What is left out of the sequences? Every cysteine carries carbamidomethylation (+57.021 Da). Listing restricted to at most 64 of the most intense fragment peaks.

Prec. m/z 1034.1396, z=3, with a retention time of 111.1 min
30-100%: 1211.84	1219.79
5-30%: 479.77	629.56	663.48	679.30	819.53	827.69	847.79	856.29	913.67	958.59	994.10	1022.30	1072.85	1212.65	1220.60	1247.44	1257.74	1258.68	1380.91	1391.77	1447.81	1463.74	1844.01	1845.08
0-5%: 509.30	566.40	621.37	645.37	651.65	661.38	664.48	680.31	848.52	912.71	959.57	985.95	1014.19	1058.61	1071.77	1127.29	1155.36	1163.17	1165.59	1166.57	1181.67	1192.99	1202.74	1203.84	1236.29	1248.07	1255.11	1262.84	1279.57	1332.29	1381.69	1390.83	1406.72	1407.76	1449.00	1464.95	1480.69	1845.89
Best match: GLP(+15.99)GPPGAP(+15.99)GPQGFQGPP(+15.99)GEP(+15.99)GEP(+15.99)GASGPMGP(+15.99)R (confidence 10%) or GLP(+15.99)GPP(+15.99)GAPGPQGFQGPP(+15.99)GEP(+15.99)GEP(+15.99)GASGPM(+15.99)GPR (confidence 10%) or GLP(+15.99)GPP(+15.99)GAPGPQGFQGPP(+15.99)GEP(+15.99)GEP(+15.99)GASGPMGP(+15.99)R (confidence 5%) or GLP(+15.99)GPP(+15.99)GAPGPQGFQGPP(+15.99)GEP(+15.99)GEP(+15.99)GASGP(+15.99)MGPR (confidence 5%) or none of these (confidence 70%)
These differ only in where the modification sits.
Neutral mass: 3099.397 Da
Matched peaks for the leading candidate: 629.56 (y_13(2+)), 645.37 (b_8-18), 663.48 (b_8), 664.48 (b_8 13C), 827.69 (y_17(2+)), 847.79 (y_18-17(2+)), 856.29 (y_18(2+)), 958.59 (y_10), 959.57 (y_10 13C), 1022.30 (y_21(2+)), 1058.61 (b_12), 1163.17 (y_24(2+)), 1219.79 (y_25(2+)), 1236.29 (b_27(2+)), 1255.11 (y_26(2+)), 1257.74 (y_13), 1258.68 (y_13 13C), 1262.84 (b_14), 1332.29 (y_28(2+)), 1380.91 (y_29(2+)), 1390.83 (b_15), 1447.81 (b_16), 1449.00 (b_16 13C), 1463.74 (b_32(2+)), 1844.01 (b_20), 1845.08 (b_20 13C)

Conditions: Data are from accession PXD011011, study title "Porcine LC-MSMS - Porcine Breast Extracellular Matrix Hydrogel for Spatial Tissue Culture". The sample was prepared from Sus scrofa domesticus. Experimental condition: material: decellularized breast fatty tissue extracellular matrix. Digestion: trypsin. The peptides were measured on LTQ Orbitrap Elite. Fragment tolerance: 0.5 m/z.